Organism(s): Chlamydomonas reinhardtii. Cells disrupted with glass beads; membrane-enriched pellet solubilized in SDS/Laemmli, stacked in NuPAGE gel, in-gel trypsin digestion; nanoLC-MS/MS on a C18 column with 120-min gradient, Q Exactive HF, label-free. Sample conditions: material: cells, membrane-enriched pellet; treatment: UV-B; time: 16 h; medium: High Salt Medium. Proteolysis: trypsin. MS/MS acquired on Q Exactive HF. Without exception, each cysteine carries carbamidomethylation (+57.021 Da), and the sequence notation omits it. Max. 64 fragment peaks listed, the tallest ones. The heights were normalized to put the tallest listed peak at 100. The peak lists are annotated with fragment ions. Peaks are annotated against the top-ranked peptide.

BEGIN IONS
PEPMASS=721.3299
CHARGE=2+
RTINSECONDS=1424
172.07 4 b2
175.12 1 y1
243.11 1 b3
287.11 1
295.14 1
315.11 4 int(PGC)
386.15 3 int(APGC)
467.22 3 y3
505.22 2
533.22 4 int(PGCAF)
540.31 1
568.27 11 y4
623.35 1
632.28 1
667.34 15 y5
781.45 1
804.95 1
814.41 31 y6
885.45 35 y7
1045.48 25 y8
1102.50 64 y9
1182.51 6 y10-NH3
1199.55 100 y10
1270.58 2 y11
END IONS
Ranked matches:
1. GNAPGCAFVTYER: 99%
Chemical formula: C62H92N18O20S
Precursor mass error: -0.2 ppm
Bond coverage: 10 of 12
Order taken from the database: G1-N2, Y11-E12